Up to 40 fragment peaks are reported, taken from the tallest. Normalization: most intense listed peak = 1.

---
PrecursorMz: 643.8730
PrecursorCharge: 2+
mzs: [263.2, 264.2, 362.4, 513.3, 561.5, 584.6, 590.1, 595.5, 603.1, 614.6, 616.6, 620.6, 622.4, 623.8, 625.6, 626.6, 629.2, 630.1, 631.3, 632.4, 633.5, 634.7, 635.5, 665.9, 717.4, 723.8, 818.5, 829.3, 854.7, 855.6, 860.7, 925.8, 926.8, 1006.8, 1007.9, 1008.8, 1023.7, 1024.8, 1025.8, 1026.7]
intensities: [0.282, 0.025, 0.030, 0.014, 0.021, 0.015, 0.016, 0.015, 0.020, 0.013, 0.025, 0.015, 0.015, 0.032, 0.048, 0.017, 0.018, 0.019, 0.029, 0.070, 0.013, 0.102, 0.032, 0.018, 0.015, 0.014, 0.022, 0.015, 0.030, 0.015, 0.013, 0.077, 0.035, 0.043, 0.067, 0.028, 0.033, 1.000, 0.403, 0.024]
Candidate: LILETNGLAVPF
Estimated confidence: secure, 99%
Modified residues: none | Formula: C61H99N13O17 | Intensity explained: 78% | Cleavages seen: 4 of 11 | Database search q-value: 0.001 | Measured neutral mass: 1285.731 Da | Termini: one end was not made by the enzyme
Fragment matches: 263.2 [y(2)]; 362.4 [y(3)]; 634.7 [prec-H2O^2]; 818.5 [y(8)]; 854.7 [b(8)]; 855.6 [b(8)+i]; 925.8 [b(9)]; 926.8 [b(9)+i]; 1006.8 [b(10)-H2O]; 1007.9 [b(10)-NH3]; 1008.8 [b(10)-NH3+i]; 1024.8 [b(10)]; 1025.8 [b(10)+i]

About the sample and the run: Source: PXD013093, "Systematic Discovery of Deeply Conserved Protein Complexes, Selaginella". Species: Selaginella moellendorffii. Recorded for this sample: run type: fraction series; material: green tissue; extract: native protein extract, size exclusion chromatography; fraction: SEC fraction 23. Digested with trypsin. Source instrument: Orbitrap Fusion Lumos. Fragments were measured at unit resolution, so match them within 0.5 m/z.